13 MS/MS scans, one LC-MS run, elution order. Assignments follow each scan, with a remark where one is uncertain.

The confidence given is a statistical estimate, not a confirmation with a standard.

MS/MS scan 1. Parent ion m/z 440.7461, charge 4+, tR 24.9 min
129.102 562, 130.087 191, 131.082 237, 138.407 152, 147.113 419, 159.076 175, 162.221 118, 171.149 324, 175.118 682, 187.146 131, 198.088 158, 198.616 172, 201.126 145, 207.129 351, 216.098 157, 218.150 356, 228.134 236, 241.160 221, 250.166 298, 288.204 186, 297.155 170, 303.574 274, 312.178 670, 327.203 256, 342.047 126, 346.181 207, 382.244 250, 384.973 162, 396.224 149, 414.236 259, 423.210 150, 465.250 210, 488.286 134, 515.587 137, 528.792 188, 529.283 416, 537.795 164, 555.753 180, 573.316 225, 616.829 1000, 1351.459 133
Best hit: VVQSISAQQEKETIAK picked at isotope +1 - 90%
From protein: ATP synthase peripheral stalk subunit b, mitochondrial (ATP5PB, P13619)
Position in protein: 223-238
What each peak is: 129.102 is y1-H2O; 130.087 is y1-NH3; 131.082 is int SA-CO; 147.113 is y1; 159.076 is int SA; 171.149 is a2; 198.088 is int QS-H2O; 201.126 is y2-NH3; 216.098 is int QS; 218.150 is y2; 228.134 is int VQ; 327.203 is b3; 396.224 is b4-H2O; 414.236 is b4; 465.250 is y8-NH3++; 528.792 is y9-H2O++; 529.283 is y9-NH3++; 537.795 is y9++; 573.316 is y10++; 616.829 is y11++

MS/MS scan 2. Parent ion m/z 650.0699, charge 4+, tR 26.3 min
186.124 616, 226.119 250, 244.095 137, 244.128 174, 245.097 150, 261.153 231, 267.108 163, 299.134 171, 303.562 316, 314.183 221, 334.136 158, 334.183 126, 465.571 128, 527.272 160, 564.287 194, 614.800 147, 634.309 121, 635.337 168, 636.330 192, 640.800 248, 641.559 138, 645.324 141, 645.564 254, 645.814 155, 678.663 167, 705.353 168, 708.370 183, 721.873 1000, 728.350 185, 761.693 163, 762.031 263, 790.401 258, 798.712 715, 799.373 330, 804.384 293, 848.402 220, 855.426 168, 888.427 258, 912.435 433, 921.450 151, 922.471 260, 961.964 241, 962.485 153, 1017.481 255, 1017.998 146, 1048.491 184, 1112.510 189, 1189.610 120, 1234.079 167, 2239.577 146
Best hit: GKQTMQVDEHPRPQTTMEQLNK picked at isotope +1 - 90%
From protein: 3-ketoacyl-CoA thiolase, mitochondrial (ACAA2, Q3T0R7)
Position in protein: 213-234
What each peak is: 186.124 is b2; 226.119 is int PQ; 244.128 is y2-NH3; 261.153 is y2; 267.108 is int EH; 314.183 is b3; 527.272 is y13+++; 645.324 is parent-H2O++++; 645.564 is parent-NH3++++; 645.814 is parent-NH3++++ isotope; 721.873 is y12++; 761.693 is y19+++; 762.031 is y19+++ isotope; 790.401 is y13++; 804.384 is y20+++; 888.427 is b8; 912.435 is y15++; 961.964 is y16++; 1017.481 is b9; 1189.610 is y10

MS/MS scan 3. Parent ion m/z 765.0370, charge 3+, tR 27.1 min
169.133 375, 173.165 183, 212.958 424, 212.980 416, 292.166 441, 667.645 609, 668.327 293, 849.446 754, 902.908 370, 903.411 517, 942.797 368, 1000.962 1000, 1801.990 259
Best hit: YKPVC(+71.04)NQVEC(+71.04)HPYLNQSK picked at isotope +1 - 60%; or other - 40%
What each peak is: 292.166 is b2; 667.645 is y16+++; 849.446 is y7; 902.908 is y14++; 903.411 is y14++ isotope; 1000.962 is y16++

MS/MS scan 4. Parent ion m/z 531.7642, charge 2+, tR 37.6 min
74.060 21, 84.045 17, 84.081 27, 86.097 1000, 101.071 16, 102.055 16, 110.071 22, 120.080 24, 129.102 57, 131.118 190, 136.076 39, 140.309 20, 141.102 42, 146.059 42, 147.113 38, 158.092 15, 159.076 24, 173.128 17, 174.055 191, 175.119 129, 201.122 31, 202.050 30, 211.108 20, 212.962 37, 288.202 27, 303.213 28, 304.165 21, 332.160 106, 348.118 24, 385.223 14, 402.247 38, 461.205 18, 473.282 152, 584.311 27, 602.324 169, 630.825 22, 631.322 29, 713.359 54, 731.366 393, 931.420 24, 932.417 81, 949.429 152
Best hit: IW(+31.99)EEANLR - 90%
From protein: L-serine deaminase (SDSL, A5PKH5)
Position in protein: 119-126
What each peak is: 84.045 is E-H2O immonium; 86.097 is L/I immonium; 102.055 is E immonium; 158.092 is y1-NH3; 175.119 is y1; 288.202 is y2; 304.165 is a2; 332.160 is b2; 348.118 is int W(+31.99)E; 385.223 is y3-NH3; 402.247 is y3; 461.205 is b3; 473.282 is y4; 584.311 is y5-H2O; 602.324 is y5; 713.359 is y6-H2O; 731.366 is y6; 931.420 is y7-H2O; 932.417 is y7-NH3; 949.429 is y7

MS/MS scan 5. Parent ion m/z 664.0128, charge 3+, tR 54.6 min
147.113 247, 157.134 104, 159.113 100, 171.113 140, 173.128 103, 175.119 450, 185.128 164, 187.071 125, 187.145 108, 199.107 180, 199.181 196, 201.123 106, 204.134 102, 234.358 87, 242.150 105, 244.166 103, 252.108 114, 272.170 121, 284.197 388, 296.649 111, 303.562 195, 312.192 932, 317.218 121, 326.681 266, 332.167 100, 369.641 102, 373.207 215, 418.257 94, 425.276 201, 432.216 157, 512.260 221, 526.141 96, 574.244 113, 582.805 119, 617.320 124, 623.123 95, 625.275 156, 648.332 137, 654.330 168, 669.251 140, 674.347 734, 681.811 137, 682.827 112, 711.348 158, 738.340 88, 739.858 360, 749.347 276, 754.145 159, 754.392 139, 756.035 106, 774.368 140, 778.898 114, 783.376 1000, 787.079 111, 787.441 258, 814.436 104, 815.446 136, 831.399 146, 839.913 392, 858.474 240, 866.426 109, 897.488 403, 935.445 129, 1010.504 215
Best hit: (+27.99)-VALLSGGGSGHEPAHAGFIGK - 80%; or other - 20%
What each peak is: 147.113 is y1; 157.134 is int AL-CO; 159.113 is y3++; 171.113 is a2; 173.128 is int LS-CO; 185.128 is int AL; 199.107 is b2; 201.123 is int LS; 204.134 is y2; 284.197 is a3; 312.192 is b3; 317.218 is y3; 425.276 is b4; 654.330 is y13++; 711.348 is y15++; 739.858 is y16++; 774.368 is y17-H2O++; 783.376 is y17++; 831.399 is y18-NH3++; 839.913 is y18++; 897.488 is y9

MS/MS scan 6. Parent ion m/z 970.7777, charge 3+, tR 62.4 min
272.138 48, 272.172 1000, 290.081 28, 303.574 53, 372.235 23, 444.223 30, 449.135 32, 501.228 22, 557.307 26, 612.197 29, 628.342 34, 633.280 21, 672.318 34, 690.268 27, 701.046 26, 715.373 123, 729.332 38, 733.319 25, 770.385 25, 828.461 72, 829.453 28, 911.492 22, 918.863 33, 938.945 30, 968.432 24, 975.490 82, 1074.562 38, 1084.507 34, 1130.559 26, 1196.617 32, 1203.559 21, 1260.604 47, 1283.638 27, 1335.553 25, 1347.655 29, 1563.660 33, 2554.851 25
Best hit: C(+47.98)DLSYLHTSHC(+71.04)LASGEVM(+15.99)ISALGDPR - 35%; or other - 65%
What each peak is: 272.172 is y2; 444.223 is y4; 449.135 is b4-H2O; 557.307 is y5; 612.197 is b5-H2O; 628.342 is y6; 690.268 is b11++; 715.373 is y7; 828.461 is y8; 911.492 is y9-CH4SO; 918.863 is b16++; 968.432 is b17++; 975.490 is y9; 1074.562 is y10; 1084.507 is y20++; 1260.604 is y12; 1347.655 is y13; 1563.660 is b13

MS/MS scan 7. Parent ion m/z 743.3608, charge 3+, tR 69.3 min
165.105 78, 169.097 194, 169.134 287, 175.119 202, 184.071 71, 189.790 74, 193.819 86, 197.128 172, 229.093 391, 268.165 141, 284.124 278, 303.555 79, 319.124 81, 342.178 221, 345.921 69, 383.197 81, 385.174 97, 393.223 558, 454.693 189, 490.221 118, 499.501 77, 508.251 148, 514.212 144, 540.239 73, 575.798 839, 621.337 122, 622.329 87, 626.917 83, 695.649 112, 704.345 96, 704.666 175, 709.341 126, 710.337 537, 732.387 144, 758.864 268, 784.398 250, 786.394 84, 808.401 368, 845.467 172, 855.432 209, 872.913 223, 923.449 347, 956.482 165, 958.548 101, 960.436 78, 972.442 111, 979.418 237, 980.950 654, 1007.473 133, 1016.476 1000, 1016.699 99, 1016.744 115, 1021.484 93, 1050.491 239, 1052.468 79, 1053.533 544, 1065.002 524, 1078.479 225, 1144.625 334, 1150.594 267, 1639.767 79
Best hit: no peptide assigned

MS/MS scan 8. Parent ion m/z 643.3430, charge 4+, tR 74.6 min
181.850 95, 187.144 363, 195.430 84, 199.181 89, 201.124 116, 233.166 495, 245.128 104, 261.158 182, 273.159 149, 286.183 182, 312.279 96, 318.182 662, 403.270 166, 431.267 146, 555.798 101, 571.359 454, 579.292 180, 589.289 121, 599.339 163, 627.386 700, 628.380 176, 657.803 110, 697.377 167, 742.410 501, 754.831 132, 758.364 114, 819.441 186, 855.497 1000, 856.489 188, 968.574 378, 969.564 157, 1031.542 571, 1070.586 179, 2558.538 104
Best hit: KDLELFANPFSFKPEYAPISVR picked at isotope +2 - 55%; or other - 45%
What each peak is: 286.183 is y5++; 571.359 is y5; 599.339 is b5; 697.377 is y12++; 819.441 is y14++; 1031.542 is y9

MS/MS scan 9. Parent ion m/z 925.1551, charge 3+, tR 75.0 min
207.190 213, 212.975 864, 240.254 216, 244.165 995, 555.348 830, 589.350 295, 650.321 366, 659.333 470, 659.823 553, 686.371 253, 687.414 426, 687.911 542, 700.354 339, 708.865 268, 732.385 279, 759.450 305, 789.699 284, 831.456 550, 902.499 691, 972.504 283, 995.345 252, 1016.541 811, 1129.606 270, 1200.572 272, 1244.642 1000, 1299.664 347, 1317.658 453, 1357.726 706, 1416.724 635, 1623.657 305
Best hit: LAGPHLGLESGNGGGVIDLNAFEPTLPK - 90%
What each peak is: 244.165 is y2; 555.348 is y5; 589.350 is b6; 650.321 is b15-H2O++; 659.333 is b15++; 700.354 is b16-NH3++; 708.865 is b16++; 759.450 is b8; 831.456 is y7; 902.499 is y8; 1016.541 is y9; 1129.606 is y10; 1200.572 is b25-NH3++; 1244.642 is y11; 1299.664 is b15-H2O; 1317.658 is b15; 1357.726 is y12; 1416.724 is b16

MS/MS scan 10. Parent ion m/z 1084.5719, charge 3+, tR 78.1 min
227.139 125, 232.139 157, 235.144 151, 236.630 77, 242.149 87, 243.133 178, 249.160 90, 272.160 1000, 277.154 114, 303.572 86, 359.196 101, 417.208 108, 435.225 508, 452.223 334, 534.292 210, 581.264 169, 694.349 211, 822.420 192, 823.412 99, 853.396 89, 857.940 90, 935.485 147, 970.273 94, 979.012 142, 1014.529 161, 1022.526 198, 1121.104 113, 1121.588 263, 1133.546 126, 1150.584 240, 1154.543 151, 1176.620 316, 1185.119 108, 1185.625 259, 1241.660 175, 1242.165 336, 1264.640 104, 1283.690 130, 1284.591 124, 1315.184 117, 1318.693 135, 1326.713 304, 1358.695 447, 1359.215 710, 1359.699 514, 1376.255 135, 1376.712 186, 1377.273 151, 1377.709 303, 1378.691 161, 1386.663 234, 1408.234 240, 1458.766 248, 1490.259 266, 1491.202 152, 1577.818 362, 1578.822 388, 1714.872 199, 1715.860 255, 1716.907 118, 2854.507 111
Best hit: SAIYVSM(+15.99)IQTLAQLHSLNIQSLQLEGYGR picked at isotope +2 - 98%
From protein: Acyl-CoA dehydrogenase family member 11 (ACAD11, Q0P5G8)
Position in protein: 143-171
What each peak is: 232.139 is y2; 242.149 is int IQ; 243.133 is int LE; 249.160 is int IY-CO; 272.160 is b3; 277.154 is int IY; 417.208 is b4-H2O; 435.225 is b4; 452.223 is y4; 534.292 is b5; 581.264 is y5; 694.349 is y6; 822.420 is y7; 857.940 is y15++; 935.485 is y8; 1022.526 is y9; 1121.104 is y20++; 1133.546 is y10-NH3; 1150.584 is y10; 1176.620 is y21-NH3++; 1185.119 is y21++; 1185.625 is y21++ isotope; 1241.660 is y22++; 1242.165 is y22++ isotope; 1315.184 is y23++; 1326.713 is b24-NH3++; 1358.695 is y24++; 1359.699 is y12-H2O; 1377.709 is y12; 1408.234 is y25++; 1577.818 is y14; 1578.822 is y14 isotope; 1714.872 is y15

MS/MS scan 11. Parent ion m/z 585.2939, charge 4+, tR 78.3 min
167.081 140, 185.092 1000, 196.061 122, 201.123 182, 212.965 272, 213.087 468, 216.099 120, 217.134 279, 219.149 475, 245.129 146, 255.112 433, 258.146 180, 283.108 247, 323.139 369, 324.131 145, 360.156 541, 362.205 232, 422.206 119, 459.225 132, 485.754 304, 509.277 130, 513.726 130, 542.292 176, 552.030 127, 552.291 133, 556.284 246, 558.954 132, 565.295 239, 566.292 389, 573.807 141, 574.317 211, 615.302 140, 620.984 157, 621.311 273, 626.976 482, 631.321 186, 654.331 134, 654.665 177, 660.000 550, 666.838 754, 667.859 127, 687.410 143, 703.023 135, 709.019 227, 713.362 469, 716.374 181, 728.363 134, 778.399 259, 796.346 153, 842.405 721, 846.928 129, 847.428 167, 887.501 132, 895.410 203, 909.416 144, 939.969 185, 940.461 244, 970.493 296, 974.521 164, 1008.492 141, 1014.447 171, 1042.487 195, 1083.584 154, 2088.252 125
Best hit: DPFVGEHTEEILKEFGFSQK picked at isotope +1 - 99%
From protein: Alpha-methylacyl-CoA racemase (AMACR, Q148I9)
Position in protein: 342-361
What each peak is: 185.092 is a2; 213.087 is b2; 216.099 is int SQ; 217.134 is int PF-CO; 245.129 is int PF; 258.146 is y2-NH3; 324.131 is int GEH; 360.156 is b3; 362.205 is y3; 459.225 is b4; 485.754 is y8++; 509.277 is y4; 542.292 is y9++; 556.284 is y19++++; 566.292 is y5; 626.976 is y16+++; 660.000 is y17+++; 709.019 is y18+++; 713.362 is y6; 778.399 is y13++; 842.405 is y7; 846.928 is y14++; 847.428 is y14++ isotope; 939.969 is y16++; 970.493 is y8; 1083.584 is y9

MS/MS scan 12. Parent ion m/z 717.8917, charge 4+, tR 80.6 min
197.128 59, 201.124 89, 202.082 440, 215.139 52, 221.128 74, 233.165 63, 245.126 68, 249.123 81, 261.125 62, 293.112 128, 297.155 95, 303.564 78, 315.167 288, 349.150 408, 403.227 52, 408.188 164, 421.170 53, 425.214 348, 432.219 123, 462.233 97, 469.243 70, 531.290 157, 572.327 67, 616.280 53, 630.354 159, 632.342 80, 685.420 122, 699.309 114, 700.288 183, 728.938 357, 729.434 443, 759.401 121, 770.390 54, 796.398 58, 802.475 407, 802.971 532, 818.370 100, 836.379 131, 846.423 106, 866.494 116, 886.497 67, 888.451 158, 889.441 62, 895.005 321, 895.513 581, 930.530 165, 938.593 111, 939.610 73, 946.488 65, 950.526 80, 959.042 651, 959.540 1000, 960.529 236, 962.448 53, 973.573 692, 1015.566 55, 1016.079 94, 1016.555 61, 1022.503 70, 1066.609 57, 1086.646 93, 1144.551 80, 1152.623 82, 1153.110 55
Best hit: NSLFTGDTLGAGQFSFQRPLLVLIDR picked at isotope +3 - 99%
From protein: Sec1 family domain-containing protein 1 (SCFD1, A0AAA9RXC4)
Position in protein: 237-262
What each peak is: 202.082 is b2; 297.155 is b3-H2O; 315.167 is b3; 403.227 is y3; 421.170 is int FTGD; 462.233 is b4; 685.420 is y11++; 728.938 is y12++; 729.434 is y12++ isotope; 802.475 is y13++; 802.971 is y13++ isotope; 818.370 is b8-H2O; 836.379 is b8; 866.494 is y14++; 886.497 is y15-NH3++; 895.005 is y15++; 895.513 is y15++ isotope; 930.530 is y16++; 938.593 is y8; 950.526 is y17-NH3++; 959.042 is y17++; 959.540 is y17++ isotope; 1015.566 is y18++

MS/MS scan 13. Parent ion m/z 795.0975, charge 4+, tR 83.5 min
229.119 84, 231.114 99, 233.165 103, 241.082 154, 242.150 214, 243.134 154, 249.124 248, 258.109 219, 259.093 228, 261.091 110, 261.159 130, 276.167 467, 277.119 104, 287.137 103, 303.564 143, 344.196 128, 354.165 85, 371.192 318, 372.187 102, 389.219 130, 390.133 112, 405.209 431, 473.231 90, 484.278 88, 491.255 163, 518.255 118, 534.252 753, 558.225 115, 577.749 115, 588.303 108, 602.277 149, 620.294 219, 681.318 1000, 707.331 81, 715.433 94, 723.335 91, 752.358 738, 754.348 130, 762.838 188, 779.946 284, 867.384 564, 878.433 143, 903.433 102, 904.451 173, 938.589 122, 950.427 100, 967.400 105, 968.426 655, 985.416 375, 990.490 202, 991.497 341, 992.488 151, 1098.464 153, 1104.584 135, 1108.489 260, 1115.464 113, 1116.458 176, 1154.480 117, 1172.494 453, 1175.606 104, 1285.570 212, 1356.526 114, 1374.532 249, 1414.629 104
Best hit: FTLEESYDMEEFLQELGM(+15.99)TDAFEETR picked at isotope +1 - 99%
From protein: Serpin B6 (SERPINB6, O02739)
Position in protein: 275-300
What each peak is: 231.114 is b2-H2O; 233.165 is int FL-CO; 241.082 is int EE-H2O; 242.150 is int LQ; 243.134 is int LE; 249.124 is b2; 258.109 is int QE; 259.093 is int EE; 261.091 is int ME; 261.159 is int FL; 276.167 is y2; 277.119 is int EF; 344.196 is b3-H2O; 371.192 is int LQE; 389.219 is int FLQ; 390.133 is int MEE; 405.209 is y3; 473.231 is b4-H2O; 484.278 is int LQEL; 491.255 is b4; 534.252 is y4; 577.749 is y10-H2O++; 602.277 is b5-H2O; 620.294 is b5; 681.318 is y5; 707.331 is b6; 752.358 is y6; 762.838 is y13-H2O++; 867.384 is y7; 950.427 is y8-H2O; 967.400 is b8-H2O; 968.426 is y8; 985.416 is b8; 1098.464 is b9-H2O; 1108.489 is y10-CH4SO; 1115.464 is y9; 1116.458 is b9; 1154.480 is y10-H2O; 1172.494 is y10; 1285.570 is y11; 1356.526 is b11-H2O; 1374.532 is b11; 1414.629 is y12

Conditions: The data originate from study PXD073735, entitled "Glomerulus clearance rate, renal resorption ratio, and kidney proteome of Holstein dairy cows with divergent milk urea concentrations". This one is from Bos taurus. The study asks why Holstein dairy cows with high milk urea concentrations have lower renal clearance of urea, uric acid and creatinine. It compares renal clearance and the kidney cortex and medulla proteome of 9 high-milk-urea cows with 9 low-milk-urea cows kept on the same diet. Sample conditions: strain: German Holstein; material: kidney cortex and medulla; medium: total mixed ration, 15% crude protein. The peptides come from proteins digested with trypsin. Instrument = Q Exactive HF.